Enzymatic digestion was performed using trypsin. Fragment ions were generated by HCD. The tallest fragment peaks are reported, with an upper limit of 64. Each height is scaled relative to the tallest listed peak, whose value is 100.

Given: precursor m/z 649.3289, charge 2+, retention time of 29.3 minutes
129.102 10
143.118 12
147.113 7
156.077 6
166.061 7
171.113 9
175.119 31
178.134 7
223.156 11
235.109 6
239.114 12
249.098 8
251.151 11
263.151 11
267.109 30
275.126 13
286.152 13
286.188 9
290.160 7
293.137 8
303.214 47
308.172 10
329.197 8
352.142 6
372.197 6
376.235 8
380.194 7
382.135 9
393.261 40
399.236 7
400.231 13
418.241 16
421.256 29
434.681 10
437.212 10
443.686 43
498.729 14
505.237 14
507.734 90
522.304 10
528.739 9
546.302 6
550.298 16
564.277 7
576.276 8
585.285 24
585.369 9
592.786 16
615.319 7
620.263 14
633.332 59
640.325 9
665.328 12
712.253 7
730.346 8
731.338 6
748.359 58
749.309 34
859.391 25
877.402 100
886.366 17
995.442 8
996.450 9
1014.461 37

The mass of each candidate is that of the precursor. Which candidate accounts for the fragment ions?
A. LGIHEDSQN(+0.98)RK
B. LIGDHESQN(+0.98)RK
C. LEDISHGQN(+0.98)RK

A, sequence LGIHEDSQN(+0.98)RK. b and y ions matched to peaks: 17 for A, 11 for B and 7 for C.

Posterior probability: 98%
Annotation:
y1-H2O	129.10
a2	143.12
y1	147.11
b2	171.11
IH-CO internal	223.16
HE-CO internal	239.11
HE-H2O internal	249.10
IH internal	251.15
HE internal	267.11
y2-NH3	286.19
y2	303.21
GIH internal	308.17
IHE internal	380.19
HED internal	382.14
a4	393.26
y3-H2O	400.23
y3	418.24
b4	421.26
GIHE internal	437.21
y8-H2O^2+	498.73
y8^2+	507.73
a5	522.30
y4	546.30
b5	550.30
y9^2+	564.28
b10^2+	576.28
y10^2+	592.79
y5-H2O	615.32
y5	633.33
precursor-H2O^2+	640.33
b6	665.33
y6-H2O	730.35
y6-NH3	731.34
y6	748.36
y7-H2O	859.39
y7	877.40
b9	995.44
y8-H2O	996.45
y8	1014.46